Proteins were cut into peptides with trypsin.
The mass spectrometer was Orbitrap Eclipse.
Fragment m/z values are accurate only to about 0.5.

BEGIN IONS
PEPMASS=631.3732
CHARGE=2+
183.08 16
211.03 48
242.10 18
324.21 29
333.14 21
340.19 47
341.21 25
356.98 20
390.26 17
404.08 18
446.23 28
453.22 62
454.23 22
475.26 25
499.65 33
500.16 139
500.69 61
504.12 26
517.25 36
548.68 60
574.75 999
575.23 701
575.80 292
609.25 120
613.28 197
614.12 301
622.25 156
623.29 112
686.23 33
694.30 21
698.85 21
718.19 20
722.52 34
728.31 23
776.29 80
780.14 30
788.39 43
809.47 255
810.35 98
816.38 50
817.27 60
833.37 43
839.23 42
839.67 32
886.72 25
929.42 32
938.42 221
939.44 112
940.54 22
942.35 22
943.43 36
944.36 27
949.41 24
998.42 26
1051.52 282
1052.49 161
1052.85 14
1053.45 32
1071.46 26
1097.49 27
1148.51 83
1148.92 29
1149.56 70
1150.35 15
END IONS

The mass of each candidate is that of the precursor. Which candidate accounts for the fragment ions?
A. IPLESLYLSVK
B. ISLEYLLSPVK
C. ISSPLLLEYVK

A: IPLESLYLSVK.

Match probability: 0.99
Ion assignments: 574.75 (y10^2) | 1051.52 (y9) | 809.47 (y7) | 938.42 (y8) | 1052.49 (y9+i) | 622.25 (precursor-H2O^2) | 609.25 (y5) | 939.44 (y8+i) | 810.35 (y7+i) | 1148.51 (y10) | 453.22 (b4) | 816.38 (b7) | 211.03 (b2) | 788.39 (a7) | 929.42 (b8) | 324.21 (b3) | 446.23 (y4) | 1097.49 (b10-H2O) | 998.42 (b9-H2O) | 454.23 (b4+i) | 333.14 (y3) | 183.08 (a2)